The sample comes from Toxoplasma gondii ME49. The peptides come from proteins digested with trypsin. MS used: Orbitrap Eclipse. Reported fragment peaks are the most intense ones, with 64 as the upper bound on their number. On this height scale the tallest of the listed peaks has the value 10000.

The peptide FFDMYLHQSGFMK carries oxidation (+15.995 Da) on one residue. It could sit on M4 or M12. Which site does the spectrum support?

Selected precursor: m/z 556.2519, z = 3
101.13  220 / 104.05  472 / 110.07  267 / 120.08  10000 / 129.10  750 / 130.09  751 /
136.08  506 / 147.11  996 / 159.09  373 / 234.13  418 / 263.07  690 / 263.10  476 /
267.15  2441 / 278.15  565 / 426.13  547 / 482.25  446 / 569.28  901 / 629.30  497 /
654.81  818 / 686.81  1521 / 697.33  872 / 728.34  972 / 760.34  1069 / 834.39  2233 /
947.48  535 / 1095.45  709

It is on M4, making the peptide FFDM(ox)YLHQSGFMK. Ion evidence (y(5) at 569.28, y(6) at 697.33 and y(7) at 834.39) fits M4, not M12.

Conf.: 99%
Fragment assignments:
m/z 120.08: imm F
m/z 267.15: a(2)
m/z 834.39: y(7)
m/z 686.81: y(11) 2+
m/z 760.34: y(12) 2+
m/z 147.11: y(1)
m/z 728.34: y(12)-CH4SO 2+
m/z 569.28: y(5)
m/z 697.33: y(6)
m/z 654.81: y(11)-CH4SO 2+
m/z 130.09: y(1)-NH3
m/z 129.10: y(1)-H2O
m/z 263.07: internal DM(ox)
m/z 278.15: y(2)
m/z 426.13: internal DM(ox)Y
m/z 947.48: y(8)
m/z 136.08: imm Y
m/z 629.30: y(10) 2+
m/z 263.10: internal FD
m/z 104.05: imm M
m/z 482.25: y(4)
m/z 110.07: imm H